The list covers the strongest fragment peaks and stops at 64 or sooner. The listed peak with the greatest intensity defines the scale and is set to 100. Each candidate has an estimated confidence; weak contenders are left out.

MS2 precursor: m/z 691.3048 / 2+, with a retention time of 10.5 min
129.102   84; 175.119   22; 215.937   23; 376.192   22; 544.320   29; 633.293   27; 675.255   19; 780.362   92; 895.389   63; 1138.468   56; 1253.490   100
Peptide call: KDNEDFQESNR (99%)
Modified residues: none | Precursor mass error: +3.2 ppm | Explained intensity: 71% | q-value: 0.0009 | From protein: Ceruloplasmin (CP, P00450) | Organism: Homo sapiens | Observed mass: 1380.595 Da | Order not shown by the fragments: N3-E4, Q7-E8, S9-N10
Annotation: 1253.490 [y10], 780.362 [y6], 895.389 [y7], 1138.468 [y9], 633.293 [y5], 175.119 [y1], 376.192 [y3]

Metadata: The sample was obtained from Homo sapiens. Experimental condition: material: depleted plasma; time: baseline; treatment: none (pre-treatment); clinical group: axial spondyloarthritis, non-responder. The proteins underwent trypsin digestion. Spectra were acquired on Q Exactive HF.